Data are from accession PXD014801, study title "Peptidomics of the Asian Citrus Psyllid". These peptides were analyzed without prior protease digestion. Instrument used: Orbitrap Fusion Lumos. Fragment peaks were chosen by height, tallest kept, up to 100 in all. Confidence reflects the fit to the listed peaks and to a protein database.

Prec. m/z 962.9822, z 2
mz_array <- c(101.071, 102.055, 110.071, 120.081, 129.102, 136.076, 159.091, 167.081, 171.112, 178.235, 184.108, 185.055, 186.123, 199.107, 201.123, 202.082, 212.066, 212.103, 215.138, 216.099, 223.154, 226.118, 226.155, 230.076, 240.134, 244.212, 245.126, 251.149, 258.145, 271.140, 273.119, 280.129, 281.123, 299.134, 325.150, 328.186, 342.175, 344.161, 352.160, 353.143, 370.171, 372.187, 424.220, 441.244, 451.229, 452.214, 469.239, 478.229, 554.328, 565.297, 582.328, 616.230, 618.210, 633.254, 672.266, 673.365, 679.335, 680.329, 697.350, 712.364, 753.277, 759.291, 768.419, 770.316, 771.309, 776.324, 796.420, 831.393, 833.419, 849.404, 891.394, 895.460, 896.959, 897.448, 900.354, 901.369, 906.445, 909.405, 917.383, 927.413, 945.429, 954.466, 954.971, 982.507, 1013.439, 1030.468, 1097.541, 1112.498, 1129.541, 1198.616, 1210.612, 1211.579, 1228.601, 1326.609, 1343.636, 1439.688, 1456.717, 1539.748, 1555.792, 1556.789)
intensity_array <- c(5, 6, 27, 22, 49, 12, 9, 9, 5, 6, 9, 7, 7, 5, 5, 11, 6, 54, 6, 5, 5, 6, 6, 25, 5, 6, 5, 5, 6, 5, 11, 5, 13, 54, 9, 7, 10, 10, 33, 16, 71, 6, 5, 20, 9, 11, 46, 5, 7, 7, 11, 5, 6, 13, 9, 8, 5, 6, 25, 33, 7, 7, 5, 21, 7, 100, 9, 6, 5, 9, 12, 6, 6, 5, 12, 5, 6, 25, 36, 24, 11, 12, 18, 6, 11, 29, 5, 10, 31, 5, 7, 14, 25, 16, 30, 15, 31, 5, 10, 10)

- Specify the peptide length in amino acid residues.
  A total of 17 residues.

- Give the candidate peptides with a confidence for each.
  PNSAVLDVVIFHRDDNN (prob. 0.95) or NPSAVLDVVIFHRDDNN (prob. 0.05)

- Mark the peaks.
  Imm-H	110.071
Imm-F	120.081
int(AV)	171.112
a2	184.108
int(NS)	202.082
b2	212.103
y2-NH3	230.076
int(SAV-H2O)	240.134
int(SAV)	258.145
a3	271.140
int(NSA)	273.119
b3-H2O	281.123
b3	299.134
int(VLD)	328.186
a4	342.175
b4-H2O	352.160
b4-NH3	353.143
b4	370.171
int(NSAV)	372.187
a5	441.244
b5-H2O	451.229
b5-NH3	452.214
b5	469.239
a6	554.328
b6-NH3	565.297
b6	582.328
y5-NH3	616.230
y5	633.254
b7-H2O	679.335
b7-NH3	680.329
b7	697.350
a8	768.419
y6	770.316
b8	796.420
b16^2	896.959
y7-NH3	900.354
y7	917.383
precursor-NH3^2	954.466
precursor-NH3^2 isotope	954.971
y8-NH3	1013.439
y8	1030.468
y9-NH3	1112.498
y9	1129.541
y10-NH3	1211.579
y10	1228.601
y11-NH3	1326.609
y11	1343.636
y12-NH3	1439.688
y12	1456.717
y13	1555.792
y13 isotope	1556.789

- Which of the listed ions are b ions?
  b2, b3, b4, b5, b6, b7, b8 and b16.

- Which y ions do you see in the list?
  y5, y6, y7, y8, y9, y10, y11, y12 and y13.

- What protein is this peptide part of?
  Allergen Cr-PI (LOC103514781, A0A1S4EI64), residues 998 to 1014.